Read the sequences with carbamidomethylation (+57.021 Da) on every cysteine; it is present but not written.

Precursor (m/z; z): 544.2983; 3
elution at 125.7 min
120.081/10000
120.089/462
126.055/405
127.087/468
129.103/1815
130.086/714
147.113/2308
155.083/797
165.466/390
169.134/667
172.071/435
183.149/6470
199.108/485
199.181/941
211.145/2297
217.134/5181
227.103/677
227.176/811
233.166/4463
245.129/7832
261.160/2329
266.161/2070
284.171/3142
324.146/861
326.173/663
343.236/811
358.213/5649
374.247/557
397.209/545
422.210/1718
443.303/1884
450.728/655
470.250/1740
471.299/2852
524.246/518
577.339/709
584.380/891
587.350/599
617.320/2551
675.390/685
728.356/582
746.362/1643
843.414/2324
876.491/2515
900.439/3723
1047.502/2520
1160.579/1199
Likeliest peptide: IPFILFGPEFWHK
Assignment confidence: almost certain
Modifications: none | Calculated monoisotopic mass: 1629.8708 Da | Mass error: +1.4 ppm | Explained intensity: 91% | Protein: AMP nucleosidase (Pden_2515, A1B508) | Position in protein: 230-242 | Order not shown by the fragments: I1-P2
Assignments: 147.113 is y1, 284.171 is y2, 470.250 is y3, 617.320 is y4, 746.362 is y5, 843.414 is y6, 422.210 is y6^2+, 900.439 is y7, 450.728 is y7^2+, 1047.502 is y8, 1160.579 is y9, 211.145 is b2, 358.213 is b3, 471.299 is b4, 584.380 is b5, 129.103 is y1-18, 130.086 is y1-17, 266.161 is y2-18, 728.356 is y5-18, 183.149 is a2, 443.303 is a4, 127.087 is internal GP-28, 155.083 is internal GP, 199.108 is internal PE-28, 199.181 is internal IL-28, 217.134 is internal PF-28, 227.103 is internal PE, 227.176 is internal IL, 233.166 is internal FI-28, 245.129 is internal PF, 261.160 is internal FI, 324.146 is internal WH, 374.247 is internal FIL, 675.390 is internal PFILFG, 120.081 is imm F

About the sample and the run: Species: Paracoccus denitrificans PD1222. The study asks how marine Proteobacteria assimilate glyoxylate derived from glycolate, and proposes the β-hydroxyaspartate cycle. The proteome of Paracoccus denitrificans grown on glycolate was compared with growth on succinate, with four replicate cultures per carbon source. The peptides result from digestion with trypsin. Which instrument? Q Exactive.